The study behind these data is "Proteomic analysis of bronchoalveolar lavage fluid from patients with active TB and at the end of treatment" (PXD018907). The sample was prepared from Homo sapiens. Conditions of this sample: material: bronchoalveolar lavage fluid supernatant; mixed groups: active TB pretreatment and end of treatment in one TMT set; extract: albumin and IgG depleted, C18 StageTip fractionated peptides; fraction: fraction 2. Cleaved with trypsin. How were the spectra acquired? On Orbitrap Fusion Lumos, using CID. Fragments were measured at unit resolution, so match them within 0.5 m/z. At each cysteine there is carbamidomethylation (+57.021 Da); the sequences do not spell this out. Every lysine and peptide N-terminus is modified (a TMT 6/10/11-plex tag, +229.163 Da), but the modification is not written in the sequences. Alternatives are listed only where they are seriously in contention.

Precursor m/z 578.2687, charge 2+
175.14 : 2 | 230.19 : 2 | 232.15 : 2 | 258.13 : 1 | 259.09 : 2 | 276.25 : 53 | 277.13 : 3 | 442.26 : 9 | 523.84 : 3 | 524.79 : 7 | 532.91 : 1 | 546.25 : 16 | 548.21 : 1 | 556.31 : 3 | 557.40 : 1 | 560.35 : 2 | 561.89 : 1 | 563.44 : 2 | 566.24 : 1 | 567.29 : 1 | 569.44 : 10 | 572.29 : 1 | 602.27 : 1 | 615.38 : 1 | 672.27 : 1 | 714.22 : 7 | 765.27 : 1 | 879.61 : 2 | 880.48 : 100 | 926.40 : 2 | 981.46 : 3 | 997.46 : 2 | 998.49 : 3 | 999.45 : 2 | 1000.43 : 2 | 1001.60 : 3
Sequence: PDCYDTR - 98%
Molecular formula: C45[13C]4H75N12[15N]O17S
Backbone bonds with an ion: 4 of 6
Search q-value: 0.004
Source protein: Vitamin D-binding protein (GC, P02774)
Species: Homo sapiens
Fragment matches:
b5	880.48
y2	276.25
p-H2O^2	569.44
b2	442.26
y5	714.22
b6	981.46
y2-NH3	259.09
y1	175.14
b3	602.27